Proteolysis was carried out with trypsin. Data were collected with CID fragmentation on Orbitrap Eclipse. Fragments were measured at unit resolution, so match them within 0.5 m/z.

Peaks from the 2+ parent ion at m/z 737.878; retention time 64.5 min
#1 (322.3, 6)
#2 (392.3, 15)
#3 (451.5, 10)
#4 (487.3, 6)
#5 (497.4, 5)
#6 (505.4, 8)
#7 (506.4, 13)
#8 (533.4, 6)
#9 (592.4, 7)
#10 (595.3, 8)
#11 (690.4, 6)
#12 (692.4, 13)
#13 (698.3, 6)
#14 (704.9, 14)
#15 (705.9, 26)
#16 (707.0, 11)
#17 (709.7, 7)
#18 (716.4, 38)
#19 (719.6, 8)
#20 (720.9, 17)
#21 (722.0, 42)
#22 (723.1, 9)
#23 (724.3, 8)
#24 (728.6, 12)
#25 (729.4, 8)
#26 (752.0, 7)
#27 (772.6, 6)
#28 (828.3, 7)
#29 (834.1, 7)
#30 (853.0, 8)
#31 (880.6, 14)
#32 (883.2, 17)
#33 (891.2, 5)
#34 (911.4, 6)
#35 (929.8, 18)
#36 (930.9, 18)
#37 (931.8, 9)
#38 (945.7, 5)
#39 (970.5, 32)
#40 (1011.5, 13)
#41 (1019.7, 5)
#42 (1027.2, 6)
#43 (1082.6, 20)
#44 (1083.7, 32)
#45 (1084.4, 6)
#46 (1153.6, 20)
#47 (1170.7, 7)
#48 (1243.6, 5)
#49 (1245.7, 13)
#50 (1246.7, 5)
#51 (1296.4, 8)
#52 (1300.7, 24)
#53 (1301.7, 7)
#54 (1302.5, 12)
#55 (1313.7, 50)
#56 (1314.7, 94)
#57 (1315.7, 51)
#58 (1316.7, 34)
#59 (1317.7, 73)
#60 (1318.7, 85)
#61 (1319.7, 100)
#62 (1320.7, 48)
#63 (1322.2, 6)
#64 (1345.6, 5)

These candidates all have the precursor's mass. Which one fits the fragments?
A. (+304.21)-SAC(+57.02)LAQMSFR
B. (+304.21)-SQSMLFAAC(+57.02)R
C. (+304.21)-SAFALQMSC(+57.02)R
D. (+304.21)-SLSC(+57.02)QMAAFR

Chosen: D ((+304.21)-SLSC(+57.02)QMAAFR). Looking at matched b and y ions, we get 6 for A, 3 for B, 4 for C and 15 for D.

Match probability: 99%
Fragment assignments: 322.3 = y2 +FR; 595.3 = y5 +MAA; 970.5 = y8 +SC(+57.02)Q; 1083.7 = y9 +L; 392.3 = b1 +(+304.21)-S; 505.4 = b2 +L; 592.4 = b3 +S; 880.6 = b5 +C(+57.02)Q; 1011.5 = b6 +M; 1082.6 = b7 +A; 1153.6 = b8 +A; 1300.7 = b9 +F; 487.3 = b2-H2O; 1301.7 = b9 iso1